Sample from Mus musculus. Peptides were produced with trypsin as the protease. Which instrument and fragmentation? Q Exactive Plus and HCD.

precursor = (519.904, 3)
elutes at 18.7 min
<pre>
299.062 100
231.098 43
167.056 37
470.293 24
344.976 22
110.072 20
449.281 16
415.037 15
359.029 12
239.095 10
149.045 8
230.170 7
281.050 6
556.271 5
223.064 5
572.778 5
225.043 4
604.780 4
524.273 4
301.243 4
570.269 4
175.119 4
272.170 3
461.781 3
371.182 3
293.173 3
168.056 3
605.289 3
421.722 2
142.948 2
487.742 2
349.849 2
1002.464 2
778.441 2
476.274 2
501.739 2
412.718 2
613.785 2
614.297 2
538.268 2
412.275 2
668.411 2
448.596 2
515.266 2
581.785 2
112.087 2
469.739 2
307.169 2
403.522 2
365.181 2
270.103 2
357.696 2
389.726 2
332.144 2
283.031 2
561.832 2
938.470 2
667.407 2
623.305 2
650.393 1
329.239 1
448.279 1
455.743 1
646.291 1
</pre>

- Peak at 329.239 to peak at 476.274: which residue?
  The distance between the peaks is 147.035, which fits the residue mass of methionine (M) with oxidation, 147.035.

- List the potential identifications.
  (+229.16)-VM(+15.99)HTQC(+57.02)HSTPD 99%

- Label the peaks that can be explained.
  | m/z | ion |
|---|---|
| 231.10 | y2 |
| 332.14 | y3 |
| 329.24 | b1 |
| 476.27 | b2 |
| 307.17 | b3++ |
| 357.70 | b4++ |
| 421.72 | b5++ |
| 1002.46 | b6 |
| 501.74 | b6++ |
| 570.27 | b7++ |
| 613.79 | b8++ |
| 412.28 | b2-CH4SO |
| 778.44 | b5-CH4SO |
| 412.72 | b5-H2O++ |
| 938.47 | b6-CH4SO |
| 604.78 | b8-H2O++ |
| 301.24 | a1 |
| 448.28 | a2 |
| 110.07 | Imm-H |
| 230.17 | tag ion |

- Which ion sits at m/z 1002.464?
  The peak at m/z 1002.464 comes from b6, that is, the first 6 residues (VMHTQC), charge 1+.

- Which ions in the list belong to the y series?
  y2 and y3.

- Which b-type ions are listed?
  b1, b2, b3, b4, b5, b6, b7 and b8.

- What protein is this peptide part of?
  Alpha-2-HS-glycoprotein (Ahsg, P29699), residues 127 to 137.